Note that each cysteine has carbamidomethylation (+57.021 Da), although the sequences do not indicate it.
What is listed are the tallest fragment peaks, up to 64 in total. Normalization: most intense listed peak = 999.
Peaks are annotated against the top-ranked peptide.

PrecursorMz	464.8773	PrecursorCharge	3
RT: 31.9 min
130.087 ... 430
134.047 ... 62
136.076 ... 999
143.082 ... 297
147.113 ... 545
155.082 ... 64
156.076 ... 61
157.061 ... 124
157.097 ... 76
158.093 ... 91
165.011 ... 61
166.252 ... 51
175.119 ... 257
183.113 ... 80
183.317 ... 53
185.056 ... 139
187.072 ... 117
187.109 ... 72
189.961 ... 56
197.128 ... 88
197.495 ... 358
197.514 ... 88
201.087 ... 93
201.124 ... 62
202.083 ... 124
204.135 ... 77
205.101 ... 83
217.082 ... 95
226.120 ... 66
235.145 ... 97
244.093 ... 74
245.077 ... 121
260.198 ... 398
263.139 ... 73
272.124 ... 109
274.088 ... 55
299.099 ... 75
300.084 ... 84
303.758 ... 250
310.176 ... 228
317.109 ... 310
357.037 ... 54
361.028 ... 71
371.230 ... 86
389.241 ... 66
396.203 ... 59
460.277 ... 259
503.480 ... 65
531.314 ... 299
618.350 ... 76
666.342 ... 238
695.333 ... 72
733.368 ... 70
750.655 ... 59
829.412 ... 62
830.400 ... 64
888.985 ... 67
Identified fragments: 147.113: y1 | 260.198: y2 | 389.241: y3 | 460.277: y4 | 531.314: y5 | 618.350: y6 | 733.368: y7 | 202.083: b2 | 317.109: b3 | 130.087: y1-NH3 | 371.230: y3-H2O | 830.400: y8-H2O | 185.056: b2-NH3 | 299.099: b3-H2O | 300.084: b3-NH3 | 272.124: int. AAE
Candidate: SNDEVDDSAAELK
Assignment confidence: almost certain, 99%
Molecular formula: C55H89N15O27
Error: +3.5 ppm
Intensity explained: 38%
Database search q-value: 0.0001
Protein match: Collagen alpha-3(VI) chain (COL6A3, A0A5F5PTP6)
Order not fixed by the main ion series: S1-N2, E4-D6

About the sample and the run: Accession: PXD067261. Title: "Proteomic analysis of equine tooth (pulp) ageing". Sampled organism(s): Equus caballus. The sample: material: dental pulp of cheek tooth; extract: guanidine hydrochloride extract. The protease here was trypsin. Spectra were acquired on Q Exactive HF.